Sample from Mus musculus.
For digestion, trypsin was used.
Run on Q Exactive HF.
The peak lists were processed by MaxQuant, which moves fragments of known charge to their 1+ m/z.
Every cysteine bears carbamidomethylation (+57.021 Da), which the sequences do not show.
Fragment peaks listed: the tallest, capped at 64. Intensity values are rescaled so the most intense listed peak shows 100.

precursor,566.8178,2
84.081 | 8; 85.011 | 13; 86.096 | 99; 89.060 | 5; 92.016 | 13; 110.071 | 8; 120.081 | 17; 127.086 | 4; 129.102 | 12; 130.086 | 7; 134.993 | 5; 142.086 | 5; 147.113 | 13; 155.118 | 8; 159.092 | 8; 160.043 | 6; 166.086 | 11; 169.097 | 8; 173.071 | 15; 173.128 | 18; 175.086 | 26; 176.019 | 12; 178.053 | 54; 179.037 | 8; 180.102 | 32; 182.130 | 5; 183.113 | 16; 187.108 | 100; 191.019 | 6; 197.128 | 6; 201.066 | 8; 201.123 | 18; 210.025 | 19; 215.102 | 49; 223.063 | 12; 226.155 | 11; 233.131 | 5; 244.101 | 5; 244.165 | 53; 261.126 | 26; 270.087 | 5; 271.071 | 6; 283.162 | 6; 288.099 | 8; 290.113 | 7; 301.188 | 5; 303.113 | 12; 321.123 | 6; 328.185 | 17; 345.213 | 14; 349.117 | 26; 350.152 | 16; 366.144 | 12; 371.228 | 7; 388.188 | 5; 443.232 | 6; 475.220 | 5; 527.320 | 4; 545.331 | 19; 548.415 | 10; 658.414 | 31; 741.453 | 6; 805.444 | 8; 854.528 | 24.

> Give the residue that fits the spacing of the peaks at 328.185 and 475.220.
The interval measures 147.035 and matches methionine (M) with oxidation, residue mass 147.035.

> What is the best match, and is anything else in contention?
DVLM(ox)ISLTPK [high]

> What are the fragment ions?
* 84.081 = immonium K-NH3
* 86.096 = immonium L/I
* 129.102 = y1-H2O+
* 130.086 = y1-NH3+
* 147.113 = y1+
* 173.128 = internal IS-CO
* 183.113 = internal IS-H2O
* 187.108 = a2+
* 201.123 = internal IS
* 215.102 = b2+
* 226.155 = y2-H2O+
* 233.131 = internal LM(ox)-CO
* 244.165 = y2+
* 261.126 = internal LM(ox)
* 328.185 = b3+
* 345.213 = y3+
* 475.220 = b4+
* 527.320 = y5-H2O+
* 545.331 = y5+
* 658.414 = y6+
* 741.453 = y7-CH4SO+
* 805.444 = y7+
* 854.528 = y8-CH4SO+

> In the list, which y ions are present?
y1, y2, y3, y5, y6 and y7.

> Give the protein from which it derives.
Immunoglobulin heavy constant gamma 2B (Ighg2b, P01867), residues 137 to 146 (other genes whose proteins hold it: 3).

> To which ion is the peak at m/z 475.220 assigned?
The signal at m/z 475.220 corresponds to b4+, namely the first 4 residues (DVLM), charge 1+.